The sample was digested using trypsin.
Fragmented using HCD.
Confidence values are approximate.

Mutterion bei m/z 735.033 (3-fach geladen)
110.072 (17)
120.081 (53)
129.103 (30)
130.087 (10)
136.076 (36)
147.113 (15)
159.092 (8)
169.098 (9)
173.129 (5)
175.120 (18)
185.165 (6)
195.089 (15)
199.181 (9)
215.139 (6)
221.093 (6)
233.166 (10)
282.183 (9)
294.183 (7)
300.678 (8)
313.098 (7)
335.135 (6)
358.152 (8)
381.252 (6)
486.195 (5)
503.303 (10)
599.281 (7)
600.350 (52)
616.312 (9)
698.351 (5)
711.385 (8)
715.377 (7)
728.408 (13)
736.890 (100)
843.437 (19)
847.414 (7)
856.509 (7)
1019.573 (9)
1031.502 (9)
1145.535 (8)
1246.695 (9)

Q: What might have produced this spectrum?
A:
1. YGNPAIVITENGMDQPGGLTR | 0.99

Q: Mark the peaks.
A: 175.120 y1; 503.303 y5; 600.350 y6; 300.678 y6(2+); 728.408 y7; 843.437 y8; 1031.502 y10; 1145.535 y11; 221.093 b2; 335.135 b3; 616.312 b6; 715.377 b7; 711.385 y7-17; 486.195 b5-17; 599.281 b6-17; 698.351 b7-17; 282.183 internal-PAI; 381.252 internal-PAIV; 136.076 imm. Y